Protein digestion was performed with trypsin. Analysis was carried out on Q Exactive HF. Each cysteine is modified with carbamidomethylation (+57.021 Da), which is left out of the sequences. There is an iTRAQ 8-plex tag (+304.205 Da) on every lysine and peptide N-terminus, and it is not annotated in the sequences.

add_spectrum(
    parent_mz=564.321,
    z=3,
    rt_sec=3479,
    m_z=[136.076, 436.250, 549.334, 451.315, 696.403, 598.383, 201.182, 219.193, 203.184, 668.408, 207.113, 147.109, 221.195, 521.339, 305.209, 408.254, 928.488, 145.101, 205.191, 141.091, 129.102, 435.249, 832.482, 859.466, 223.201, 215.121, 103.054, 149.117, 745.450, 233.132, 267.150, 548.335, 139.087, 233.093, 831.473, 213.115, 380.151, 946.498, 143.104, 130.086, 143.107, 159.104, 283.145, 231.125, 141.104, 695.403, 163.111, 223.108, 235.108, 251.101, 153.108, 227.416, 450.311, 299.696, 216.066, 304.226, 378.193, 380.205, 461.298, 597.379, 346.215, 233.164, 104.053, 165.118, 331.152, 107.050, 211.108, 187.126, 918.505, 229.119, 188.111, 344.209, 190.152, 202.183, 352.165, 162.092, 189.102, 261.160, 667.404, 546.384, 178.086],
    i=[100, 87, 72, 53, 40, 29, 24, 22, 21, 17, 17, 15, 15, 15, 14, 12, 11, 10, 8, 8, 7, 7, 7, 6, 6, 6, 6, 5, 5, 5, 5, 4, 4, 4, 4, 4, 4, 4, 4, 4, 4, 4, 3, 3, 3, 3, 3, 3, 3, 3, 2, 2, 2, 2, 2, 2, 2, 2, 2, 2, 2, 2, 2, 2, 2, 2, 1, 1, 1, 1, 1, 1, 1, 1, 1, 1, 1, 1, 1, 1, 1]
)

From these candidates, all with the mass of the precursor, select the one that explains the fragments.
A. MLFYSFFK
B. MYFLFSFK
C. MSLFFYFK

A (MLFYSFFK).

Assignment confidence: 0.99
Peaks accounted for: [(136.076, "imm. Y"), (436.250, "b1"), (549.334, "b2"), (451.315, "y1"), (696.403, "b3"), (598.383, "y2"), (668.408, "a3"), (207.113, "internal-SF-CO"), (521.339, "a2"), (305.209, "cleaved tag"), (408.254, "a1"), (928.488, "b5-H2O"), (832.482, "y4"), (859.466, "b4"), (745.450, "y3"), (831.473, "a4"), (946.498, "b5"), (223.108, "internal-YS-CO"), (235.108, "internal-SF"), (251.101, "internal-YS"), (299.696, "y2++"), (233.164, "internal-LF-CO"), (104.053, "imm. M"), (918.505, "a5"), (261.160, "internal-LF")]